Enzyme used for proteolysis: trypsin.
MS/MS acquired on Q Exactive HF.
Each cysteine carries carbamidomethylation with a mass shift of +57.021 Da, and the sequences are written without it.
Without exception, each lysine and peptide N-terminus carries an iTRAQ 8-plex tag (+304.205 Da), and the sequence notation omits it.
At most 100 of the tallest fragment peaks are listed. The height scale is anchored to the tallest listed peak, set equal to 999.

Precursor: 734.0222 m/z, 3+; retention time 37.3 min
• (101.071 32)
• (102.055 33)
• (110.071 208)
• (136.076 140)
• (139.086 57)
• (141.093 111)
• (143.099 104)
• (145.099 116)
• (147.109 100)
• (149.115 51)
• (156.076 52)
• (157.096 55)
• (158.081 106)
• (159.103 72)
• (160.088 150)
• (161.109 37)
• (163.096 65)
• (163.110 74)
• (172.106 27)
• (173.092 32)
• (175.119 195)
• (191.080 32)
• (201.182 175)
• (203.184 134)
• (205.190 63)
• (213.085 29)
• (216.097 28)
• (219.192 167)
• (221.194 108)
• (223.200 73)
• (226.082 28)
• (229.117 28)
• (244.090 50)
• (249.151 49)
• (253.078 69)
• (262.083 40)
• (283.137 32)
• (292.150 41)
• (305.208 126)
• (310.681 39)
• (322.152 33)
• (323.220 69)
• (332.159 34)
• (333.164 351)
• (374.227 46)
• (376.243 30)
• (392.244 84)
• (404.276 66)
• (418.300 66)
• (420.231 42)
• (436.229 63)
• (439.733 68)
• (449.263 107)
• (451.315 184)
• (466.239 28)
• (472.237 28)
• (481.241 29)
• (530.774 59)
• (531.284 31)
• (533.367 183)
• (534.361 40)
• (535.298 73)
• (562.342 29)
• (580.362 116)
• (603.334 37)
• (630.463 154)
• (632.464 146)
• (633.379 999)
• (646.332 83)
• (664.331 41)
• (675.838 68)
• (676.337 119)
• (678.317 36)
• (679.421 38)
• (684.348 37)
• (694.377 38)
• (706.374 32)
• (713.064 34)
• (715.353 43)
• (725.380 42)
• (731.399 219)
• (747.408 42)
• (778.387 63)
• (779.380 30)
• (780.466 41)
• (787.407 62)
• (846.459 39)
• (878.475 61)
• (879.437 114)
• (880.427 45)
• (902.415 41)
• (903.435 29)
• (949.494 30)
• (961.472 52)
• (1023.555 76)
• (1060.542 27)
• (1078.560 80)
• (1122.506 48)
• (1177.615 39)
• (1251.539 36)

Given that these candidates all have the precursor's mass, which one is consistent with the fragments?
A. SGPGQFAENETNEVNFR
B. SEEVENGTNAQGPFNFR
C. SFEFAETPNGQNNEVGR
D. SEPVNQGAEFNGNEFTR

A, sequence SGPGQFAENETNEVNFR.

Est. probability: 99%
Peak annotations: imm(Q) at 101.07; imm(E) at 102.06; y1 at 175.12; b1 at 392.24; y3 at 436.23; b2 at 449.26; y4 at 535.30; b4 at 603.33; y5-H2O at 646.33; y5 at 664.33; b5 at 731.40; y6 at 778.39; b6 at 878.48; y7 at 879.44; b7 at 949.49; b8-H2O at 1060.54; b8 at 1078.56; y9 at 1122.51; y10 at 1251.54